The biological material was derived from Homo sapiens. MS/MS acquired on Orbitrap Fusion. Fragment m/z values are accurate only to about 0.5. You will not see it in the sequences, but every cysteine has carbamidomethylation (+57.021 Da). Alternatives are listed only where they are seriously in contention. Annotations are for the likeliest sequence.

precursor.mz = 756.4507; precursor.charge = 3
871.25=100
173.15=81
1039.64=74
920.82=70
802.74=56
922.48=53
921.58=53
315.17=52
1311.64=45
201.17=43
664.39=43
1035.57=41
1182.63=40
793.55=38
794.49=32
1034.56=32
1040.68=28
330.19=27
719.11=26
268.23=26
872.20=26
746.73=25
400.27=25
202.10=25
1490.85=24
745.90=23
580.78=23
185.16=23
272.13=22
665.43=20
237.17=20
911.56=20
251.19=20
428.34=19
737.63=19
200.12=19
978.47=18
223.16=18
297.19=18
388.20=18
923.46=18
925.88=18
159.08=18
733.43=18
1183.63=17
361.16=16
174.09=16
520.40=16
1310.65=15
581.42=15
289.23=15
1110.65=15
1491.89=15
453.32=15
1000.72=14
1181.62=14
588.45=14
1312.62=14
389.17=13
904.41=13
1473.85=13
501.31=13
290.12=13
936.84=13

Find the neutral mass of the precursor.
Computed: 2266.330 Da. Method: (m/z − 1.00728) × 3.

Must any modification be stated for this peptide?
Yes (a heavy SILAC label on R12 and a heavy SILAC label on K20).

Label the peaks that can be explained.
173.15: a2
201.17: b2
251.19: y2-NH3
268.23: y2
297.19: b3-H2O
315.17: b3
400.27: a4
428.34: b4
453.32: y4
581.42: y15+++
664.39: b6
665.43: b6 isotope
719.11: y19+++ or b13-NH3++
745.90: y13++
793.55: y14-H2O++
802.74: y14++
871.25: y15++
911.56: y8
920.82: y16++
936.84: b17++
978.47: b9
1000.72: b18++
1034.56: y18++
1473.85: y13-NH3
1490.85: y13
1491.89: y13 isotope

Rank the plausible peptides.
ISNIVHISNLVR(+10)PFTLGQLK(+8) (99%)